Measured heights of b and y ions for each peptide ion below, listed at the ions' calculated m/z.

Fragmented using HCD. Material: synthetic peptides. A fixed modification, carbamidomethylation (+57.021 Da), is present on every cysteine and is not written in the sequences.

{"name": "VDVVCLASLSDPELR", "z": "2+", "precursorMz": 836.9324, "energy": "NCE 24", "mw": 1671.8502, "peak_mz": [175.119, 215.103, 314.171, 413.239, 514.298, 573.270, 629.325, 680.350, 686.354, 716.357, 757.391, 829.441, 844.423, 916.473, 987.511, 1044.539, 1100.595, 1260.625, 1359.694], "ab": [110, 70, 460, 240, 730, 190, 420, 110, 280, 1000, 250, 380, 110, 900, 930, 120, 370, 750, 130], "assignment": ["y1+", "b2+", "b3+", "b4+", "y4+", "b5+", "y5+", "y12++", "b6+", "y6+", "b7+", "y7+", "b8+", "y8+", "y9+", "b10+", "y10+", "y11+", "y12+"]}

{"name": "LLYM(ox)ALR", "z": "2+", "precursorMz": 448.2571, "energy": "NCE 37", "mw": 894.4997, "peak_mz": [175.119, 227.175, 288.203, 335.173, 359.240, 506.276, 669.339, 782.423], "ab": [731, 385, 154, 115, 731, 577, 1000, 231], "assignment": ["y1+", "b2+", "y2+", "y5++", "y3+", "y4+", "y5+", "y6+"]}

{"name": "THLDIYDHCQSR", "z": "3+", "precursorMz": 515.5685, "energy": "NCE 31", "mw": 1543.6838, "peak_mz": [175.119, 239.114, 262.151, 344.153, 352.198, 390.210, 401.667, 467.225, 483.198, 498.233, 539.740, 550.240, 580.309, 597.254, 653.796, 687.299, 743.372, 802.326, 858.399, 965.389, 1078.474], "ab": [160, 850, 70, 450, 180, 160, 110, 90, 260, 160, 380, 490, 140, 510, 1000, 550, 40, 300, 140, 240, 50], "assignment": ["y1+", "b2+", "y2+", "y5++", "b3+", "y3+", "y6++", "b4+", "y7++", "b8++", "y8++", "y4+", "b5+", "y9++", "y10++", "y5+", "b6+", "y6+", "b7+", "y7+", "y8+"]}

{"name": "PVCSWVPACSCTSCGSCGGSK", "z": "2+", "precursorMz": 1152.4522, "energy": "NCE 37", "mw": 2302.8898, "peak_mz": [197.128, 234.145, 291.166, 348.188, 357.159, 444.191, 508.218, 595.250, 630.270, 652.272, 729.339, 812.303, 899.335, 1000.382, 1160.413, 1247.445, 1407.476, 1478.513, 1575.565, 1674.634], "ab": [680, 80, 50, 220, 1000, 600, 280, 190, 160, 390, 30, 380, 420, 220, 160, 140, 110, 70, 520, 30], "assignment": ["b2+", "y2+", "y3+", "y4+", "b3+", "b4+", "y5+", "y6+", "b5+", "y7+", "b6+", "y8+", "y9+", "y10+", "y11+", "y12+", "y13+", "y14+", "y15+", "y16+"]}

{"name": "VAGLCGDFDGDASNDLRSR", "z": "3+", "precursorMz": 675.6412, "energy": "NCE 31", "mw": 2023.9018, "peak_mz": [171.113, 175.119, 228.134, 262.151, 266.172, 341.218, 424.223, 459.741, 517.255, 531.336, 545.765, 603.279, 676.813, 734.327, 762.837, 842.853, 899.395, 918.475, 927.905, 963.424, 1090.524], "ab": [230, 50, 410, 20, 30, 50, 10, 230, 10, 120, 430, 120, 410, 150, 770, 1000, 80, 60, 480, 170, 30], "assignment": ["b2+", "y1+", "b3+", "y2+", "y4++", "b4+", "y7++", "y8++", "y9++", "y4+", "y10++", "y11++", "y12++", "y13++", "y14++", "y15++", "y16++", "y8+", "y17++", "y18++", "y10+"]}

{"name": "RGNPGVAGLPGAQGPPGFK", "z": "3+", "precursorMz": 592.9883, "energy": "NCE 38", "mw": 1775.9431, "peak_mz": [147.113, 241.627, 291.161, 294.181, 326.680, 328.173, 351.203, 355.191, 448.255, 478.253, 482.247, 545.308, 581.315, 602.330, 652.353, 709.374, 730.388, 801.425, 822.458, 858.447, 955.500, 976.532, 1047.569], "ab": [50, 60, 80, 30, 90, 70, 40, 30, 120, 260, 250, 340, 280, 350, 50, 1000, 70, 80, 300, 230, 440, 10, 10], "assignment": ["y1+", "b5++", "b6++", "y2+", "b7++", "b3+", "y3+", "b8++", "y4+", "y10++", "b5+", "y5+", "b6+", "y6+", "b7+", "b8+", "y7+", "y8+", "b9+", "y9+", "y10+", "b11+", "b12+"]}

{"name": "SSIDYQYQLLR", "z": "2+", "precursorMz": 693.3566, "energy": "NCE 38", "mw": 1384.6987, "peak_mz": [175.071, 175.119, 288.155, 288.203, 401.287, 403.182, 529.346, 566.246, 692.409, 820.468, 983.531, 1098.558, 1211.642], "ab": [310, 580, 40, 180, 210, 160, 270, 20, 730, 590, 780, 1000, 120], "assignment": ["b2+", "y1+", "b3+", "y2+", "y3+", "b4+", "y4+", "b5+", "y5+", "y6+", "y7+", "y8+", "y9+"]}

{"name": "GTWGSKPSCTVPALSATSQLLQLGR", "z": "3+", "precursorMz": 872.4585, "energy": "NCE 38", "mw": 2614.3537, "peak_mz": [159.076, 175.119, 232.140, 309.156, 345.224, 473.283, 489.209, 586.367, 699.451, 827.510, 914.542, 1015.589, 1086.627, 1161.536, 1173.659, 1286.743, 1357.780, 1454.833], "ab": [242, 1000, 629, 194, 484, 436, 194, 677, 371, 258, 484, 839, 516, 355, 823, 274, 177, 855], "assignment": ["b2+", "y1+", "y2+", "b6++", "y3+", "y4+", "b5+", "y5+", "y6+", "y7+", "y8+", "y9+", "y10+", "b11+", "y11+", "y12+", "y13+", "y14+"]}

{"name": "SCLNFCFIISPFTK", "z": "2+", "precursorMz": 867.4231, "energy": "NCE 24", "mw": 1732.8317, "peak_mz": [147.113, 248.070, 361.154, 475.197, 492.282, 579.314, 622.265, 692.398, 805.482, 952.550, 1042.448, 1112.581, 1259.649, 1373.692, 1486.776], "ab": [120, 800, 250, 280, 800, 1000, 210, 460, 410, 460, 90, 760, 380, 410, 100], "assignment": ["y1+", "b2+", "b3+", "b4+", "y4+", "y5+", "b5+", "y6+", "y7+", "y8+", "b8+", "y9+", "y10+", "y11+", "y12+"]}

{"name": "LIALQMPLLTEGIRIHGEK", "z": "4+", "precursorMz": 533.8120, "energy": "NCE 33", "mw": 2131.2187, "peak_mz": [147.113, 227.175, 298.213, 333.177, 411.297, 455.267, 470.236, 488.284, 519.788, 539.355, 570.312, 583.320, 626.854, 670.396, 683.396, 731.922, 739.421, 767.448, 797.443, 861.472, 880.532, 909.526, 1038.569, 1139.617, 1252.701], "ab": [50, 180, 210, 120, 100, 70, 50, 210, 50, 100, 300, 20, 500, 110, 240, 1000, 40, 20, 190, 60, 30, 90, 50, 110, 60], "assignment": ["y1+", "b2+", "b3+", "y3+", "b4+", "y8++", "y4+", "y13+++", "y9++", "b5+", "y10++", "y5+", "y11++", "b6+", "y12++", "y13++", "y6+", "b7+", "y14++", "y15++", "b8+", "y8+", "y9+", "y10+", "y11+"]}